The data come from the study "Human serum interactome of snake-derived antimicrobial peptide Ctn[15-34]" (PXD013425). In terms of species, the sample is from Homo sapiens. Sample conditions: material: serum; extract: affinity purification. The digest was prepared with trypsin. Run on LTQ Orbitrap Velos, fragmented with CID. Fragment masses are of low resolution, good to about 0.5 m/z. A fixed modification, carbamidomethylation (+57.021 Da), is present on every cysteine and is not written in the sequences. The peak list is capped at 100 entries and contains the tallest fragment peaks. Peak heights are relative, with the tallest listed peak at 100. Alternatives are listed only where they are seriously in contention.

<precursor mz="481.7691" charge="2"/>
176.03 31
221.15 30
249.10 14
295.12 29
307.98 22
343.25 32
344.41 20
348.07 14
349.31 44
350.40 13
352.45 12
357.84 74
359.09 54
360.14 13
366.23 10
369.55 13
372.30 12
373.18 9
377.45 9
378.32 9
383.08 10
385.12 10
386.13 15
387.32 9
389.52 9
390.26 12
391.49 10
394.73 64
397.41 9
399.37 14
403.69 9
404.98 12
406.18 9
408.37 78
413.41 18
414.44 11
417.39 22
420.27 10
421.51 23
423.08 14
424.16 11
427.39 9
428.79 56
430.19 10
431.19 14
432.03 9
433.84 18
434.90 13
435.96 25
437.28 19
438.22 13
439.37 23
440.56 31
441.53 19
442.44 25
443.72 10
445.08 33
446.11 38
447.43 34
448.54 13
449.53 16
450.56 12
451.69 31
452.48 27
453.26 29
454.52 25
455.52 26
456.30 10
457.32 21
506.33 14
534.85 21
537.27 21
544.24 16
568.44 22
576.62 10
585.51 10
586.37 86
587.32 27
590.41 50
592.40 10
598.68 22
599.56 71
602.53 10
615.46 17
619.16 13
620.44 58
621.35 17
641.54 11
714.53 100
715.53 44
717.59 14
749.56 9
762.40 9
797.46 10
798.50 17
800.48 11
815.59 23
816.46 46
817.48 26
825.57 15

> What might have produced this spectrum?
FTKENPVK, high, 99%

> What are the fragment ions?
y6 714.53 | y5 586.37 | y7²⁺ 408.37 | y6²⁺ 357.84 | b5 620.44 | b7 816.46 | a3 349.31 | y6 13C 715.53 | y3 343.25 | a2 221.15 | y5 13C 587.32 | b7 13C 817.48 | y7 815.59 | y4 457.32 | b7-H2O or y7-NH3 798.50 | b5 13C 621.35 | b2 249.10 | b4 506.33

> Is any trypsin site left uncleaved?
1 skipped, after K3.

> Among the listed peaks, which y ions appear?
y3, y4, y5, y6 and y7.

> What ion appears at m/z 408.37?
At m/z 408.37: y7²⁺, corresponding to the last 7 residues (TKENPVK), charge 2+.